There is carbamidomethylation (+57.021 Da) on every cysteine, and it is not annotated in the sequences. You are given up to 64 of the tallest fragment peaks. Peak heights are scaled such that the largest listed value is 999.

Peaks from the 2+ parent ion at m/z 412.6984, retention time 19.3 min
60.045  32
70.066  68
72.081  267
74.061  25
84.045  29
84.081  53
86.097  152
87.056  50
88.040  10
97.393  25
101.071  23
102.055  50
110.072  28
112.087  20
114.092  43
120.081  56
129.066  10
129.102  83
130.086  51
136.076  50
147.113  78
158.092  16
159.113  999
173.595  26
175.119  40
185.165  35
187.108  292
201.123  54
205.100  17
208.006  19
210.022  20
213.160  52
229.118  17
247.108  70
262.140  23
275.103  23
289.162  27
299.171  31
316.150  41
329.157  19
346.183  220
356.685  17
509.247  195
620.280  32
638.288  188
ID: SVEYGGGR
How sure: firm, 99%
Mods: none
Precursor mass error: -0.2 ppm
Matched intensity: 71%
Cleavages seen: 5 of 7
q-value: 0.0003
Source protein: Protein disulfide-isomerase (PLOB_00012322, A0ABN8QYD3)
Taxon: Porites lobata
Measured neutral mass: 823.382 Da
Order not fixed by the main ion series: S1-V2
Fragment assignments:
mz,ion
175.119,y1
289.162,y3
346.183,y4
173.595,y4²⁺
509.247,y5
638.288,y6
187.108,b2
316.150,b3
158.092,y1-NH3
329.157,y4-NH3
620.280,y6-H2O
60.045,a1
159.113,a2
201.123,int VE-CO
229.118,int VE
72.081,imm V
84.045,imm E-H2O
102.055,imm E
112.087,imm R-NH3
136.076,imm Y

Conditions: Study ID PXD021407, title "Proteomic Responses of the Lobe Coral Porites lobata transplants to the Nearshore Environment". The specimen is from Porites lobata. Sample details: material: coral fragment; extract: host S9 post-mitochondrial protein fraction, tryptic digest. Proteins were digested with trypsin. Run on Q Exactive, fragmented with HCD.